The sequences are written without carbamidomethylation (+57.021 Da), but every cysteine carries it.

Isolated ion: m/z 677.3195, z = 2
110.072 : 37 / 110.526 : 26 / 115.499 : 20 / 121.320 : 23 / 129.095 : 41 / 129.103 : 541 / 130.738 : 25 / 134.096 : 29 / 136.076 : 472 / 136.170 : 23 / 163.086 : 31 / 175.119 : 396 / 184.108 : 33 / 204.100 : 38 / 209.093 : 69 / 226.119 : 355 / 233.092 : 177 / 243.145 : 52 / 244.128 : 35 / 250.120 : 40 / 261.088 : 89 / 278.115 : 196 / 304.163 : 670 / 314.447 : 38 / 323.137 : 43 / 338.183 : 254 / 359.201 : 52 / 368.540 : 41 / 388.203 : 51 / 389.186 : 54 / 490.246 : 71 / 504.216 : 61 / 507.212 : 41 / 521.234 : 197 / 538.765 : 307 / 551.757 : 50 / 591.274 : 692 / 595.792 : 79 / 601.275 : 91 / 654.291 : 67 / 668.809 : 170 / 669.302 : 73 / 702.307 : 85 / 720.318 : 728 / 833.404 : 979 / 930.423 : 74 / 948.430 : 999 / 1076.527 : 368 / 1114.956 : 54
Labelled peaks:
m/z 136.076: immonium Y
m/z 175.119: y1
m/z 243.145: internal-NK
m/z 244.128: internal-KD
m/z 250.120: a2
m/z 261.088: b2-NH3
m/z 278.115: b2
m/z 304.163: y2
m/z 388.203: b3-H2O
m/z 389.186: b3-NH3
m/z 504.216: b4-NH3
m/z 521.234: b4
m/z 538.765: y9^2+
m/z 591.274: y5
m/z 595.792: y10^2+
m/z 668.809: precursor-NH3^2+
m/z 702.307: y6-H2O
m/z 720.318: y6
m/z 833.404: y7
m/z 930.423: y8-H2O
m/z 948.430: y8
m/z 1076.527: y9
ID: YNKDLESAEER - 0.99
PTMs: none
Molecular formula: C56H88N16O23
Share of listed intensity explained: 74%
Bonds covered: 8 of 10
Source protein: 26S proteasome non-ATPase regulatory subunit 3 (PSMD3, O43242)
Taxon: Homo sapiens
Precursor neutral mass: 1352.624 Da

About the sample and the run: Species: Homo sapiens. The method of fragmentation was HCD.